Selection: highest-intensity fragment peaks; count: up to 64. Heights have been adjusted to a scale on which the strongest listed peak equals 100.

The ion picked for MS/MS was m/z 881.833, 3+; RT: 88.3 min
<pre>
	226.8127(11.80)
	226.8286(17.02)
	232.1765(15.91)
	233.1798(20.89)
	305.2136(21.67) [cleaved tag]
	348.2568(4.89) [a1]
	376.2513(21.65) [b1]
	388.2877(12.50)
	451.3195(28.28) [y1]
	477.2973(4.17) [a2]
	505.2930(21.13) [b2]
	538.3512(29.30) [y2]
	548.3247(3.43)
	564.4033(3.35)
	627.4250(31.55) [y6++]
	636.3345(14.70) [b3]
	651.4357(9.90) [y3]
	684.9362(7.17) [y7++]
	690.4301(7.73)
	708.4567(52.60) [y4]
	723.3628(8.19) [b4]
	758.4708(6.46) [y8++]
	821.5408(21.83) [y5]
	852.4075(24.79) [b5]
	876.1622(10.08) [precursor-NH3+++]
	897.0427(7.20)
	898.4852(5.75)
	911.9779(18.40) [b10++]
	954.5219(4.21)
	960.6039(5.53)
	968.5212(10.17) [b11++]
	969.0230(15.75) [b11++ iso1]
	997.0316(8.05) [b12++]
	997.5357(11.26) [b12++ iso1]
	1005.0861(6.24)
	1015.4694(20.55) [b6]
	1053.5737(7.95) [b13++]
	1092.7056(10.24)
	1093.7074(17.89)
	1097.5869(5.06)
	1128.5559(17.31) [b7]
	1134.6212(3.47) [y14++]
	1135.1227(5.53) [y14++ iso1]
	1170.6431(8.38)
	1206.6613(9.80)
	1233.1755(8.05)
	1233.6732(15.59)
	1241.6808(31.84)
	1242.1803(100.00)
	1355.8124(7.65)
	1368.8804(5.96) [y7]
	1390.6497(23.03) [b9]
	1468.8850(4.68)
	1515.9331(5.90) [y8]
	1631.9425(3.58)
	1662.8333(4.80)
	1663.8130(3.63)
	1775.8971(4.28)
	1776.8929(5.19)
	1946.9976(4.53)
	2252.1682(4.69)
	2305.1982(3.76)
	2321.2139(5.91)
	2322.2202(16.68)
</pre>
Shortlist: {"(tmtpro)-AEMSEYLFDK(tmtpro)LGLSK(tmtpro)": 0.99}
Mods: a TMTpro tag on the N-terminus, a TMTpro tag on K10 and a TMTpro tag on K15 | Molecular formula: C102[13C]21H198N20[15N]6O34S | Calculated mass: 2642.4811 Da | Bond coverage: 14 of 14 | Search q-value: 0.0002 | Order not fixed by the main ion series: none

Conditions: Proteins were subjected to digestion with trypsin. The instrument used was Orbitrap Fusion Lumos.